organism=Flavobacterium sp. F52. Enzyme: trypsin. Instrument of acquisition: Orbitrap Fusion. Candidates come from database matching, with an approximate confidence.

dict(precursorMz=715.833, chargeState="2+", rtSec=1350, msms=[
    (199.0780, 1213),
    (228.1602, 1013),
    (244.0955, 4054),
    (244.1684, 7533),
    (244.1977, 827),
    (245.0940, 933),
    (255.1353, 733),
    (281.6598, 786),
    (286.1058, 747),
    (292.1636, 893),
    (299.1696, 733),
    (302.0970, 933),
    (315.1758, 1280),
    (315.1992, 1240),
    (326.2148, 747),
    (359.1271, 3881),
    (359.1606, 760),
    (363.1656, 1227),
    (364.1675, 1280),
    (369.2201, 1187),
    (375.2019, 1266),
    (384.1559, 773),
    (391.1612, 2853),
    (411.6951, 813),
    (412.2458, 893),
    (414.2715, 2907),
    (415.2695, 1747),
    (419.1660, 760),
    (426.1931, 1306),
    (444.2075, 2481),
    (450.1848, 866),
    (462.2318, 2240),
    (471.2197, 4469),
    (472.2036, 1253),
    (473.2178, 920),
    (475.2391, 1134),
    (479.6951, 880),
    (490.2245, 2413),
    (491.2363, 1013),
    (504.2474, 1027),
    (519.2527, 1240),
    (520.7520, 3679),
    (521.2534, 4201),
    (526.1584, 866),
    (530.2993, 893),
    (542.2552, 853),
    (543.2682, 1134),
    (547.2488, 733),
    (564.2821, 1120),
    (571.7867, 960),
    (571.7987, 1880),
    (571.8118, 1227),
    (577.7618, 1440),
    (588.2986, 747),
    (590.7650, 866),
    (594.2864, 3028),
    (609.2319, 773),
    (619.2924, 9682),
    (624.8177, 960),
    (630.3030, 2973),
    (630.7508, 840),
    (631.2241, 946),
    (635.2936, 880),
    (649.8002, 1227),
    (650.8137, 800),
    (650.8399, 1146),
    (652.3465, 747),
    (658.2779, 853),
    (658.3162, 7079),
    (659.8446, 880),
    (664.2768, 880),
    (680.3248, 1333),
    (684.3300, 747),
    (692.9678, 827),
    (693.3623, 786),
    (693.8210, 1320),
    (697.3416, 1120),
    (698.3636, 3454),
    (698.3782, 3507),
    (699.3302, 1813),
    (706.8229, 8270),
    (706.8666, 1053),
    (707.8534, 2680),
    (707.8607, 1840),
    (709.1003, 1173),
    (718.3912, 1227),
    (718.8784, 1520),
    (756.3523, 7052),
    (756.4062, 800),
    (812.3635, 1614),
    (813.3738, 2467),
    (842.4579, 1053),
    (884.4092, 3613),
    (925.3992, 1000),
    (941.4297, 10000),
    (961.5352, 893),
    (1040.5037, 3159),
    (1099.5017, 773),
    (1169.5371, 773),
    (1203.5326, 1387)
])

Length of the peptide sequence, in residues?
13 residues.

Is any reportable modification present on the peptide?
Yes. The peptide carries the following: deamidation on N1.

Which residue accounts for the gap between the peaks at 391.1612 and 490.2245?
For a gap of 99.0633, the match is valine (V), with residue mass 99.0684.

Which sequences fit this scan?
N[Deamidated]GAFVGQHGSWNR
Confidence: 99%
Alternatives: none found

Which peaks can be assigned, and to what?
363.1656,a4
375.2019,int GAFV
391.1612,b4
426.1931,b9-H2O^2
462.2318,a5
471.2197,y8^2
475.2391,y3
490.2245,b5
519.2527,a6
520.7520,y9^2
521.2534,y9^2 M+1
547.2488,b6
594.2864,y10^2
619.2924,y5
649.8002,y12-NH3^2
658.2779,b7-NH3
658.3162,y12^2
706.8229,parent-H2O^2
756.3523,y6
812.3635,b8
884.4092,y7
941.4297,y8
1040.5037,y9

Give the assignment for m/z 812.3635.
That peak, m/z 812.3635, is b8: the first 8 residues (NGAFVGQH), charge 1+.

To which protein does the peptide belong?
Membrane bound L-sorbosone dehydrogenase (BB050_02094, A0AAC9D086, Flavobacterium anhuiense), residues 342 to 354 (not unique: other genes encoding it, 2).

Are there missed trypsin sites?
No missed sites.